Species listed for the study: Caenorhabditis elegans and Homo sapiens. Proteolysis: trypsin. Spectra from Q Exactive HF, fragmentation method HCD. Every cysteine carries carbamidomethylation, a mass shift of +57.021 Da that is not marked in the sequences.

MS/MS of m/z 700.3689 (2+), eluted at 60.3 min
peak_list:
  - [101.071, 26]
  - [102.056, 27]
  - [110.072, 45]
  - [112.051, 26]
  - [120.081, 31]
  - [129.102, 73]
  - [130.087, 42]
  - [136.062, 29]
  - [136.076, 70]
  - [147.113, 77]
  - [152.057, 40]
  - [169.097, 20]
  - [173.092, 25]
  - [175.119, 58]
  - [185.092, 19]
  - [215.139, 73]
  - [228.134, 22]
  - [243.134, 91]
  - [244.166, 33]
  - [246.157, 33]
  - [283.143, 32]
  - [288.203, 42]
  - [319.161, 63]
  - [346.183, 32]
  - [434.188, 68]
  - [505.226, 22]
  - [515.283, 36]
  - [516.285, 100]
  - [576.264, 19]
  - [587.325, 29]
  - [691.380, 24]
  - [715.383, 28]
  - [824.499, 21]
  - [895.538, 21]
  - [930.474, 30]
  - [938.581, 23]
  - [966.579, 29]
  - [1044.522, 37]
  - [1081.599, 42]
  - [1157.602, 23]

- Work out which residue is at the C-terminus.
  Residue: arginine (R).

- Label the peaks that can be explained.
  101.071: Imm-Q | 102.056: Imm-E | 175.119: y1 | 215.139: a2 | 243.134: b2 | 346.183: y3 | 587.325: y5 | 715.383: y6 | 930.474: y8 | 1044.522: y9 | 1157.602: y10

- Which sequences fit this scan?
  LELNSQQQLGNR
Estimated confidence: secure
Next best: none found

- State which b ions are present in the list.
  b2.

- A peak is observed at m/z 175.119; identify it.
  m/z 175.119 is assigned as y1, that is, the last residue (R), charge 1+.